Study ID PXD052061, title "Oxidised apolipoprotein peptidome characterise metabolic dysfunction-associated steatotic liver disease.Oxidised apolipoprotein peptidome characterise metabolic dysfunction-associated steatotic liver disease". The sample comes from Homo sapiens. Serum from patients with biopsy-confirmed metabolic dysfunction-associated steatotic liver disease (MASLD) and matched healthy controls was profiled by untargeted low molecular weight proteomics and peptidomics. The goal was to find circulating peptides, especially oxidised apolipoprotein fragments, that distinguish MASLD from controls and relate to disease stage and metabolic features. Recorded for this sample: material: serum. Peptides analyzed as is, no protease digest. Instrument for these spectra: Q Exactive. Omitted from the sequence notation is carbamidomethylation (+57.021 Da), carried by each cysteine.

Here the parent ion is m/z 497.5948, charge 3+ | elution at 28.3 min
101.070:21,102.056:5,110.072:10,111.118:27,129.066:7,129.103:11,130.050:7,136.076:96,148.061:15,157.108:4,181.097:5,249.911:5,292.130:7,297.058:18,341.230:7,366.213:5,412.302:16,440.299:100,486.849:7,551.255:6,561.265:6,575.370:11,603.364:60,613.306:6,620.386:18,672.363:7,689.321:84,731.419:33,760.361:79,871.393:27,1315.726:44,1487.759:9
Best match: RLAVYQAGAREGAE (confidence 0.99)
Modifications: none
Elemental formula: C63H103N21O21
Calculated mass: 1489.7637 Da
Intensity explained: 78%
Cleavages seen: 7 of 13
Protein: Apolipoprotein E (APOE, P02649)
Residues: 176-189
Residues whose order the peaks leave open: R1-A3, G8-A9, R10-A13
Ions assigned: [(148.06, "y1"), (561.27, "y5"), (689.32, "y7"), (760.36, "y8"), (341.23, "b3"), (440.30, "b4"), (603.36, "b5"), (731.42, "b6"), (366.21, "b6(2+)"), (672.36, "b13(2+)"), (130.05, "y1-18"), (871.39, "y9-17"), (412.30, "a4"), (575.37, "a5"), (129.07, "int(AG)"), (292.13, "int(YQ)"), (101.07, "Imm-Q"), (102.06, "Imm-E"), (136.08, "Imm-Y")]